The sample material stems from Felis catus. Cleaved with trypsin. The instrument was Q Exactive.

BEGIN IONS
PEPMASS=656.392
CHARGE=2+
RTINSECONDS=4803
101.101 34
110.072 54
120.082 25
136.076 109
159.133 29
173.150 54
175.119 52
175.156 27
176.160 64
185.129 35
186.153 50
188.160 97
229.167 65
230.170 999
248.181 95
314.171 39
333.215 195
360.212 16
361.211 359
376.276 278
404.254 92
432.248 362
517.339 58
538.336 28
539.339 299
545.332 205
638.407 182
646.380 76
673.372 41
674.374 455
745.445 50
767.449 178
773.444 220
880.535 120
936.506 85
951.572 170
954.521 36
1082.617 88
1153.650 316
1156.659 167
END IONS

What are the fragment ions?
y1: 376.276
y2: 539.339
y3: 638.407
y4: 767.449
y5: 880.535
y6: 951.572
b1: 361.211
b2: 432.248
b3: 545.332
b4: 674.374
b5: 773.444
b6: 936.506
a1: 333.215
a2: 404.254
a3: 517.339
a4: 646.380
a5: 745.445
internal AL: 185.129
internal ALE: 314.171
Imm-Y: 136.076
whole tag: 230.170

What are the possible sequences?
#1 (tmt)-MALEVYK(tmt) - 99%

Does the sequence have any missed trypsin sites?
There are none.

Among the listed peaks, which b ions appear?
b1, b2, b3, b4, b5 and b6.

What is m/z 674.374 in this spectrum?
The peak at m/z 674.374 comes from b4, that is, the first 4 residues (MALE), charge 1+.